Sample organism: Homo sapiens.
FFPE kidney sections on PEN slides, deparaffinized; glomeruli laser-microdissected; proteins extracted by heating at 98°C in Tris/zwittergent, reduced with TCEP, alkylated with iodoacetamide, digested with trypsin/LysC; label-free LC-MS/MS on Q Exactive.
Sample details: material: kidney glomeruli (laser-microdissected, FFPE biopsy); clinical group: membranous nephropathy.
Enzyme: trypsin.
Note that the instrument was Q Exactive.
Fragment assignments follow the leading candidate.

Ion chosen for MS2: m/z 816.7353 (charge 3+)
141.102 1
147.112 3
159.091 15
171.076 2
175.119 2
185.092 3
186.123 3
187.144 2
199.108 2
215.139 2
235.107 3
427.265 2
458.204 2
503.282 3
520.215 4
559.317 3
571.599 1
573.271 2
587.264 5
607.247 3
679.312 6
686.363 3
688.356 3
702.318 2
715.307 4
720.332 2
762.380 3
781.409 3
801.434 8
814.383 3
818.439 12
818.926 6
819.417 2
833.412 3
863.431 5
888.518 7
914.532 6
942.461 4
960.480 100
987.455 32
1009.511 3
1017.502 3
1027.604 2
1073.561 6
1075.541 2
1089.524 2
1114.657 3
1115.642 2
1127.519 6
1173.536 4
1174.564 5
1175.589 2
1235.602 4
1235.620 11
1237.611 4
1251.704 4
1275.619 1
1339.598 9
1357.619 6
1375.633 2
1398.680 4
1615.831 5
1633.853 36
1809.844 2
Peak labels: 147.112: y1 | 503.282: y4 | 762.380: y6 | 863.431: y7 | 960.480: y8 | 1073.561: y9 | 186.123: b1 | 427.265: b3 | 686.363: b5 | 987.455: b8 | 1173.536: b9 | 587.264: b9++ | 1375.633: b11 | 942.461: y8-H2O | 141.102: b2-H2O++ | 1357.619: b11-H2O | 679.312: b11-H2O++ | 187.144: internal-TL-CO | 199.108: internal-PT | 215.139: internal-TL | 458.204: internal-PTC[Carbamidomethyl]V | 715.307: internal-PTC[Carbamidomethyl]VEQ | 159.091: imm. W
Peptide: [Carbamidomethyl]-KIQC[Carbamidomethyl]VDGEWTTLPTC[Carbamidomethyl]VEQVK
Assignment confidence: toss-up, 45%
Alternatives: K[Carbamidomethyl]IQC[Carbamidomethyl]VDGEWTTLPTC[Carbamidomethyl]VEQVK (long shot, 25%)
Too few site-determining ions to place the modification firmly.